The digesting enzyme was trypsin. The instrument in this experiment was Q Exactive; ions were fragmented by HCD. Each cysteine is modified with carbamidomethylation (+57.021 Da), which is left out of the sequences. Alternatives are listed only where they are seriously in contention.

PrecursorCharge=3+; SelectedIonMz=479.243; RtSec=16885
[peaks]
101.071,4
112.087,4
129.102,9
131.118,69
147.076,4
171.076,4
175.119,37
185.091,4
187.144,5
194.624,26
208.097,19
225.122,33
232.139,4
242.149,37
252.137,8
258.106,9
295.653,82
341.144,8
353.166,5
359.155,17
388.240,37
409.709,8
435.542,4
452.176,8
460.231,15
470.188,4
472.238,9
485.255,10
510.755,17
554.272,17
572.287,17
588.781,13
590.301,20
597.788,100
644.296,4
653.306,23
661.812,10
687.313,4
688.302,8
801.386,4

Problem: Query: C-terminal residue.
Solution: R, that is, arginine.

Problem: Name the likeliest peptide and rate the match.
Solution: LQSSTTIDSN[Deamidated]GRR
Confidence: 0.99

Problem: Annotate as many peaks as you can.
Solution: y11++ = 597.79, y5++ = 295.65, b2 = 242.15, y1 = 175.12, y3 = 388.24, b2-NH3 = 225.12, y3++ = 194.62, y12-NH3++ = 653.31, y5 = 590.30, y10++ = 554.27, y5-H2O = 572.29, y9++ = 510.76, y8++ = 460.23, y11-H2O++ = 588.78, y4-H2O = 485.26, y12++ = 661.81, y4++ = 252.14, y6-NH3 = 688.30, y7++ = 409.71, y6++ = 353.17, y6-H2O = 687.31, y7-NH3 = 801.39, Imm-R-NH3 = 112.09, Imm-Q = 101.07